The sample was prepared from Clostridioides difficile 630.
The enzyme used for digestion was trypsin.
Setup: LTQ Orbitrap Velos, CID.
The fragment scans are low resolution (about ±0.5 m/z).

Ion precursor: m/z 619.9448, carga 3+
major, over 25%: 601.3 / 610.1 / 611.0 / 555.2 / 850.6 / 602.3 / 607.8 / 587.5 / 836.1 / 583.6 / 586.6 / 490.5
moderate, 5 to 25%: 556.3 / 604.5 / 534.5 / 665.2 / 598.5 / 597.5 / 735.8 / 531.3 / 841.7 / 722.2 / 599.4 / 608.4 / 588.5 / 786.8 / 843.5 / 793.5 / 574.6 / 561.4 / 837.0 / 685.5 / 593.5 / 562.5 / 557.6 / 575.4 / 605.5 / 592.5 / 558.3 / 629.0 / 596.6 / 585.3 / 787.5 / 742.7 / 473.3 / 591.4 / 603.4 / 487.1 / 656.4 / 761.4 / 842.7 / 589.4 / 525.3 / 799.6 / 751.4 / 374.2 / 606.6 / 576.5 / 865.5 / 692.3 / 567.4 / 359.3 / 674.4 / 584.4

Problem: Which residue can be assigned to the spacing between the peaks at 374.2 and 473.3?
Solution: Taking the difference yields 99.1, in agreement with valine (V), residue mass 99.1.

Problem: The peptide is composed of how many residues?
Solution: Length: 17 residues.

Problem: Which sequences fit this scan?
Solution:
* EGNDLYGEM[Oxidation]SESGVINK (very strong)

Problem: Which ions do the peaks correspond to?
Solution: y3 374.2 | y4 473.3 | y10++ 555.2 | y11++ 583.6 | b6 692.3 | b15++ 799.6

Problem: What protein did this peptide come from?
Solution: ATP synthase subunit beta (atpD, Q180W5), residues 188 to 204.

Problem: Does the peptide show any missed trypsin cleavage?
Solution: No site was missed.

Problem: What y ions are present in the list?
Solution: y3, y4, y10 and y11.

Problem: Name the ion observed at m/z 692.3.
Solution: m/z 692.3, ion b6, the first 6 residues (EGNDLY), charge 1+.